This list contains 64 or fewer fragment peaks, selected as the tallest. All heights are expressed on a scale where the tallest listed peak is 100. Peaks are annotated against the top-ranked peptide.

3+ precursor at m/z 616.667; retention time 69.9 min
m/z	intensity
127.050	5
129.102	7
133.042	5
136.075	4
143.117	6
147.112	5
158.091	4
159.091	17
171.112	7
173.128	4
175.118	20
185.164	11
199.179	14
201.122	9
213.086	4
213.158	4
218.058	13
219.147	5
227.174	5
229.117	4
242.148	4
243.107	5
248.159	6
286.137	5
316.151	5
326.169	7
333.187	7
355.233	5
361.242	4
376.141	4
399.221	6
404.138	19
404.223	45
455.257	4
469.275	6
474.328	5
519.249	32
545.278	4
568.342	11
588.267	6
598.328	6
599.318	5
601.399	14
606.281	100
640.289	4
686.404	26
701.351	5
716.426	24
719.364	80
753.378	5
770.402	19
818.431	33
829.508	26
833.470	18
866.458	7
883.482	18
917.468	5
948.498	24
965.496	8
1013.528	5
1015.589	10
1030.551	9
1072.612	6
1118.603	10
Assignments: 158.091 = y1-NH3+; 173.128 = internal-IS-CO; 175.118 = y1+; 185.164 = internal-VI-CO; 199.179 = a2+; 201.122 = internal-IS; 213.158 = internal-VI; 227.174 = b2+; 229.117 = internal-DL; 242.148 = internal-IQ; 243.107 = internal-QN; 316.151 = internal-SDL; 333.187 = y3+; 355.233 = b3+; 404.223 = y4+; 455.257 = internal-IQNV; 469.275 = b4+; 519.249 = y5+; 568.342 = b5+; 588.267 = y6-H2O+; 606.281 = y6+; 701.351 = y7-H2O+; 719.364 = y7+; 753.378 = b7-NH3+; 770.402 = b7+; 818.431 = y8+; 866.458 = b8-NH3+; 883.482 = b8+; 965.496 = y9+; 1013.528 = b9-NH3+; 1030.551 = b9+
Call: IIQNVSDLFVISDASAR
Certainty: 99%
Molecular formula: C81H134N22O27 | Matched intensity: 61% | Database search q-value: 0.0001
Apparently also in the isolation window: LGIDFPDIITK [z=2] - 147.112 = y1+; 171.112 = b2+; 248.159 = y2+; 361.242 = y3+; 399.221 = b4+; 474.328 = y4+; 686.404 = y6+; 833.470 = y7+; 948.498 = y8+; 1118.603 = y10+

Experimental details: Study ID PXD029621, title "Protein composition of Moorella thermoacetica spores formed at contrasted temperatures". The sample material stems from Moorella thermoacetica ATCC 39073. Recorded for this sample: strain: ATCC 39073; material: spores; treatment: sporulation at 55 °C; medium: meat liver agar; extract: total spore protein extract. Peptides were produced with trypsin as the protease. MS instrument: Exactive Plus | fragmentation: HCD.